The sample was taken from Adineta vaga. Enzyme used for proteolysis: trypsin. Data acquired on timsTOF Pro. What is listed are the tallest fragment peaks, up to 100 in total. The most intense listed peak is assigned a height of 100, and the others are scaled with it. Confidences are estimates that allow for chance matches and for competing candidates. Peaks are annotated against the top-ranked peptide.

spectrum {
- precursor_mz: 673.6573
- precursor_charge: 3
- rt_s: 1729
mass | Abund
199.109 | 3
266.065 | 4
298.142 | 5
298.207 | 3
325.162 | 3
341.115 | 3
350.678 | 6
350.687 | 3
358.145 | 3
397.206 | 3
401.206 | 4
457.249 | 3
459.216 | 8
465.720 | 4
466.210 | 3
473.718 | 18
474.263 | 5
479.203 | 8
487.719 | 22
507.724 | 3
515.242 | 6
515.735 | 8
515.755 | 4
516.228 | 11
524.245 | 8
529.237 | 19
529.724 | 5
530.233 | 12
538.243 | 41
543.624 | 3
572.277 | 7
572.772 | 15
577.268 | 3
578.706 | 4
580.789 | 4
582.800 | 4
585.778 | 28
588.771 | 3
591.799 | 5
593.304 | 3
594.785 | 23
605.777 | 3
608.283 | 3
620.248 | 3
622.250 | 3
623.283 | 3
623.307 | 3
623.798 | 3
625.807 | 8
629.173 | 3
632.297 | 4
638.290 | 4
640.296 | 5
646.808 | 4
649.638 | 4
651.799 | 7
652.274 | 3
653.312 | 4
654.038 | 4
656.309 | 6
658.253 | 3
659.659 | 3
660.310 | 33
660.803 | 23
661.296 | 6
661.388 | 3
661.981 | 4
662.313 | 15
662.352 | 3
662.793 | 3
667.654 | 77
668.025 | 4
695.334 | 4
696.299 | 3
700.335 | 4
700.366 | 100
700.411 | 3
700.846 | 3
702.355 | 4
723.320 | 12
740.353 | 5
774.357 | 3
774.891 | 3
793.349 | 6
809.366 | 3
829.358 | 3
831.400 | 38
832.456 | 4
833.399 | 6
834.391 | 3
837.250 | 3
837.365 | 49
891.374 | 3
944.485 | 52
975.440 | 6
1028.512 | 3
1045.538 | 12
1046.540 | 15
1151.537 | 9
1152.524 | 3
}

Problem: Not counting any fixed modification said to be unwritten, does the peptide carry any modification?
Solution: Yes, as follows: carbamidomethylation on C3.

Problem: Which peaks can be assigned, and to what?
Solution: 474.263 is y4, 700.366 is y6 +PE, 350.687 is y6^2+, 831.400 is y7 +M, 944.485 is y8 +L, 1045.538 is y9 +T, 591.799 is y10^2+ +H, 459.216 is b4, 723.320 is b6 +YT, 837.365 is b7 +N, 487.719 is b8^2+ +H, 538.243 is b9^2+ +T, 594.785 is b10^2+ +L, 660.310 is b11^2+ +M, 457.249 is y4-NH3, 1028.512 is y9-NH3, 582.800 is y10-H2O^2+, 479.203 is b8-NH3^2+, 529.237 is b9-H2O^2+, 529.724 is b9-NH3^2+, 585.778 is b10-H2O^2+, 651.799 is b11-NH3^2+, 695.334 is a6, 667.654 is prec-H2O^3+, 298.142 is internal PEA, 358.145 is internal MPE, 1046.540 is y9 13C

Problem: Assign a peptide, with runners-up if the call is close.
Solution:
* RAC(cam)AYTNHTLMPEAVER 0.99

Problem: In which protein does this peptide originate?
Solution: Alpha-1,4 glucan phosphorylase (EDS130_LOCUS32991, A0A815GW84, Adineta ricciae), residues 376 to 392 (other genes whose proteins hold it: 11).